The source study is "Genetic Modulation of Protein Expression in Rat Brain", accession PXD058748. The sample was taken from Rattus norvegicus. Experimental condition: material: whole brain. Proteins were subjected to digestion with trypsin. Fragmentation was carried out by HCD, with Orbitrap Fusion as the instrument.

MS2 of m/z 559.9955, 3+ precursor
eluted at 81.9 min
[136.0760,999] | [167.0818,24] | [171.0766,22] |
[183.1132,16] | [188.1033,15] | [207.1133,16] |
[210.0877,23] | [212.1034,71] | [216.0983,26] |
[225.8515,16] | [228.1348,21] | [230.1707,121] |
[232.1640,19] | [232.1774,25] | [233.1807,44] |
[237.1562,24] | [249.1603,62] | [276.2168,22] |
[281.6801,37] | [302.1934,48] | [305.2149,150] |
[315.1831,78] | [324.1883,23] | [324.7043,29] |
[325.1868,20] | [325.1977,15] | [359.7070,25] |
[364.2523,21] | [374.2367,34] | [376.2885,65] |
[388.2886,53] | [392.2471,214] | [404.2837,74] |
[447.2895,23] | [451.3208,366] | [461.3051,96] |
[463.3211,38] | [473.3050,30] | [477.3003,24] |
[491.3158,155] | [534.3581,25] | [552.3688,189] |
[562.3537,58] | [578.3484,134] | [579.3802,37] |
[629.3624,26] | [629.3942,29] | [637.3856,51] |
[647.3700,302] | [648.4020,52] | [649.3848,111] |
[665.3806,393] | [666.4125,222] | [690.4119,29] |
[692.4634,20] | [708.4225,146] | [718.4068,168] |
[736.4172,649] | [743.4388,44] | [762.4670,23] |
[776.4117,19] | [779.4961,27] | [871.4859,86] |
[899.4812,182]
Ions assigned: Imm-Y = 136.0760 | int. NT-CO = 188.1033 | int. NT = 216.0983 | int. IN = 228.1348 | whole tag = 305.2149 | y3-H2O²⁺ = 324.7043 | y3-NH3²⁺ = 325.1977 | a1 = 364.2523 | b1 = 392.2471 | y1 = 451.3208 | a2 = 463.3211 | b2-H2O = 473.3050 | b2 = 491.3158 | y2-H2O = 534.3581 | y2 = 552.3688 | b3 = 578.3484 | a4 = 637.3856 | b4-H2O = 647.3700 | y3-H2O = 648.4020 | y3-NH3 = 649.3848 | b4 = 665.3806 | y3 = 666.4125 | a5 = 708.4225 | b5-H2O = 718.4068 | b5 = 736.4172 | y4-NH3 = 762.4670 | y4 = 779.4961 | a6 = 871.4859 | b6 = 899.4812
First choice: [TMTpro]-SVSSAYINTK[TMTpro]
Est. probability: 99%
Backbone bonds with an ion: 9 of 9 | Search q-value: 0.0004 | Source protein: Histidine-rich glycoprotein (Hrg, Q99PS8) | Location: 128-137 | Stretches of unproven order: none